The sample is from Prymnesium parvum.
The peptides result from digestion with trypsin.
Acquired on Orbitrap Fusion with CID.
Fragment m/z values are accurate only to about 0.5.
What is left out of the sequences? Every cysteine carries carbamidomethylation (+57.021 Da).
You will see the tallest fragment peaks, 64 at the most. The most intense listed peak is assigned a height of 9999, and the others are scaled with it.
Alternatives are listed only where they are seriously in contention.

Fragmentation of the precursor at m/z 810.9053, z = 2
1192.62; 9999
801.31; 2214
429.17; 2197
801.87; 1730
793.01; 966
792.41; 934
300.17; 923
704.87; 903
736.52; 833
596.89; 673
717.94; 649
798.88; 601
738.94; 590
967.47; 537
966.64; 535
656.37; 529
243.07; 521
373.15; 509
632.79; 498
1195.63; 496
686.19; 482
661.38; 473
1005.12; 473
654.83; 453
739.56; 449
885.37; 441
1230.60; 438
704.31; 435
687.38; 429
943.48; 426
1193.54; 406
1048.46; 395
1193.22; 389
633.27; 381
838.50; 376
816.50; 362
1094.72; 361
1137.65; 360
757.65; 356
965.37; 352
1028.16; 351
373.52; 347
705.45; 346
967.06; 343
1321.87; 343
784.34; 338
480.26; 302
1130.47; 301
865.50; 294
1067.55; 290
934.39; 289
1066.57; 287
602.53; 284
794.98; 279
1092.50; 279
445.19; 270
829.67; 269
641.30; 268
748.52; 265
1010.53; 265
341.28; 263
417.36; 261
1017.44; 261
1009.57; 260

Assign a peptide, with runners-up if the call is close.
DALEPETEYSIVVR (0.99)

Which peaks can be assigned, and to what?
{"300.17": "b3", "373.15": "y3", "429.17": "b4", "736.52": "y6", "801.87": "precursor-H2O²⁺", "865.50": "y7", "885.37": "b8", "966.64": "y8", "1048.46": "b9", "1192.62": "y10", "1230.60": "b11-H2O"}

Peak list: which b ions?
b3, b4, b8 and b9.

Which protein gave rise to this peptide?
Fibronectin type-III domain-containing protein (AB1Y20_019659, A0AB34JV90), residues 703 to 716.